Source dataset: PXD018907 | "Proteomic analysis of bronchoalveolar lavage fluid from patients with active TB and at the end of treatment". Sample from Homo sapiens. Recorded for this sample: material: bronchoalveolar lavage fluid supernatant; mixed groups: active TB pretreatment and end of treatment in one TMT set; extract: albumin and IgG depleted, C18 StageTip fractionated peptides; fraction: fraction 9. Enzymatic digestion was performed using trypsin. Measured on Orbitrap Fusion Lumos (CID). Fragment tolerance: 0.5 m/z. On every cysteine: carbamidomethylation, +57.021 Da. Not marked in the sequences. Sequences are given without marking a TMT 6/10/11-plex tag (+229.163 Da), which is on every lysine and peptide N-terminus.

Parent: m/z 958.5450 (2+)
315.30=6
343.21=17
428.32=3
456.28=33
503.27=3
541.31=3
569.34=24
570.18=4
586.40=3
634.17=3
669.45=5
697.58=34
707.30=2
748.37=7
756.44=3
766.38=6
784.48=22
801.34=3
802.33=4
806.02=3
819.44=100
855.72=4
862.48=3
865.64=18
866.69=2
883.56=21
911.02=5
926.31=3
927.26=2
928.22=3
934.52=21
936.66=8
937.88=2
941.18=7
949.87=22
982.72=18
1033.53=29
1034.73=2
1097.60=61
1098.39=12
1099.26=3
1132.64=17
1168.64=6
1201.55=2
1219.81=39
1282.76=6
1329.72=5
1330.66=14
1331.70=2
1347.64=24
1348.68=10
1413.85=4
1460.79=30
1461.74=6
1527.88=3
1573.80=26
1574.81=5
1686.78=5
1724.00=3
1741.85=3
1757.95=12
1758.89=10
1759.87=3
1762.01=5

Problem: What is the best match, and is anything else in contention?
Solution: LLLQSVVDANMNTLR (99%)

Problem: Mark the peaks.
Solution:
* 819.44 = y7
* 1097.60 = b8
* 1219.81 = y11
* 697.58 = b4
* 456.28 = b2
* 1460.79 = y13
* 1033.53 = y9
* 1573.80 = y14
* 1347.64 = y12
* 569.34 = b3
* 784.48 = b5
* 949.87 = p-H2O²⁺
* 934.52 = y8
* 883.56 = b6
* 865.64 = b6-H2O
* 982.72 = b7
* 343.21 = b1
* 1132.64 = y10
* 1330.66 = y12-NH3
* 1348.68 = y12 M+1
* 748.37 = y6
* 1168.64 = b9
* 1282.76 = b10
* 766.38 = b5-H2O
* 1461.74 = y13 M+1
* 315.30 = a1
* 1329.72 = y12-H2O
* 1574.81 = y14 M+1
* 669.45 = a4
* 855.72 = a6
* 802.33 = y7-NH3
* 570.18 = b3 M+1
* 1413.85 = b11
* 801.34 = y7-H2O
* 756.44 = a5
* 1527.88 = b12
* 428.32 = a2
* 541.31 = a3
* 1724.00 = b14-H2O
* 1741.85 = b14
* 503.27 = y4
* 1331.70 = y12-NH3 M+1
* 1201.55 = y11-H2O